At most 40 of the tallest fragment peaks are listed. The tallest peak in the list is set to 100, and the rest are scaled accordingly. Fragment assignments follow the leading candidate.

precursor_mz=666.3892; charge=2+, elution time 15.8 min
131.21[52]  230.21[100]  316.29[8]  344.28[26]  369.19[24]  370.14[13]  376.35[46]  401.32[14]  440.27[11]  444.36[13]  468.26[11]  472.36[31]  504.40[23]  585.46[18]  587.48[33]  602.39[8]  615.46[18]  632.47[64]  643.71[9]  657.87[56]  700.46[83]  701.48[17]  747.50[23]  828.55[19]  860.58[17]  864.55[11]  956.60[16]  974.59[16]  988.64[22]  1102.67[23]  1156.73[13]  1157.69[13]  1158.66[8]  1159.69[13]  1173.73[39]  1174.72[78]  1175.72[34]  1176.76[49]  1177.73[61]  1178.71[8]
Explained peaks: a1 at 316.29, b1 at 344.28, y1 at 376.35, b2 at 401.32, a3 at 444.36, b3 at 472.36, y2 at 504.40, b4 at 585.46, y3-NH3 at 615.46, y3 at 632.47, p-H2O++ at 657.87, b5 at 700.46, b5 iso1 at 701.48, y4 at 747.50, b6 at 828.55, y5 at 860.58, b7 at 956.60, y7 at 988.64
Possible sequences:
  (+229.16)-NGALDQQK(+229.16) (0.99)
Taxon: Homo sapiens
Measured neutral mass: 1330.764 Da

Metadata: Sampled organism(s): Homo sapiens. Proteins were proteolysed with trypsin. Run on Orbitrap Fusion, fragmented with HCD. Fragments were measured at unit resolution, so match them within 0.5 m/z.